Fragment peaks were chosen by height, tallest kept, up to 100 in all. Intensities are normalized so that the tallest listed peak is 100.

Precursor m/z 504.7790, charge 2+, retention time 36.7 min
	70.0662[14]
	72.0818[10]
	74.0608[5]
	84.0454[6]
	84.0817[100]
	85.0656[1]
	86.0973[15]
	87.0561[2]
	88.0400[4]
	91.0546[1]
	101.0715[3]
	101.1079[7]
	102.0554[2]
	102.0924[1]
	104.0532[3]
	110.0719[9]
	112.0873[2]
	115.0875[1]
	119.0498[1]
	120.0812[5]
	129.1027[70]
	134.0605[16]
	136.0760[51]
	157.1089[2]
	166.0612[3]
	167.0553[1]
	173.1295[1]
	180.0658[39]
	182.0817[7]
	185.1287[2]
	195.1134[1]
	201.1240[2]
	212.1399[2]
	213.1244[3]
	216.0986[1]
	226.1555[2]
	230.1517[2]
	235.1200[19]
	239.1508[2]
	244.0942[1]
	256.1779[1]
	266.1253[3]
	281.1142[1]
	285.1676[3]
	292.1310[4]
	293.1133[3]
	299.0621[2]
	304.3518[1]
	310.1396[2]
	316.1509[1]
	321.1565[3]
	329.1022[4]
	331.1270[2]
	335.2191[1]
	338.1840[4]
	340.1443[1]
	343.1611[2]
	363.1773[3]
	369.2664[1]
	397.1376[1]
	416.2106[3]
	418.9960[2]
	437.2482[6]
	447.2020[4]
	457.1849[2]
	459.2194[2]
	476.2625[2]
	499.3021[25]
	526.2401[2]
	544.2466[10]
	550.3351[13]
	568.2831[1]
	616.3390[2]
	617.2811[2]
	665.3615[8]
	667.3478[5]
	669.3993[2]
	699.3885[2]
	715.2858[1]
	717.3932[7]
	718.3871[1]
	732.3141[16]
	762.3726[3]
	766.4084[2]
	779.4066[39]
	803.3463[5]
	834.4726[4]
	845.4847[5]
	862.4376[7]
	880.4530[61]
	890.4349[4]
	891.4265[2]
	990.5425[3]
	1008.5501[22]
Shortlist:
#1 KTNDIVRY (prob. 0.99)
Mods: none | Chemical formula: C44H73N13O14 | Bond coverage: 7 of 7 | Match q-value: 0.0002 | From protein: 26S proteasome non-ATPase regulatory subunit 5 (PSMD5, Q16401) | Measured neutral mass: 1007.543 Da
Explained peaks: 72.0818: imm. V, 74.0608: imm. T, 84.0817: imm. K-17, 86.0973: imm. L/I, 87.0561: imm. N, 88.0400: imm. D, 101.1079: a1, 112.0873: imm. R-17, 136.0760: imm. Y, 182.0817: y1, 212.1399: b2-18, 213.1244: b2-17, 230.1517: b2, 321.1565: y2-17, 331.1270: int TND, 338.1840: y2, 343.1611: int NDI, 437.2482: y3, 459.2194: b4, 550.3351: y4, 665.3615: y5, 762.3726: y6-17, 779.4066: y6, 862.4376: y7-18, 880.4530: y7, 1008.5501: parent

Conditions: The origin of the sample is Homo sapiens. Experimental condition: extract: MHC class I immunoprecipitated peptides. Note that the peptides were measured with no protease digestion. The peptides were measured on orbitrap.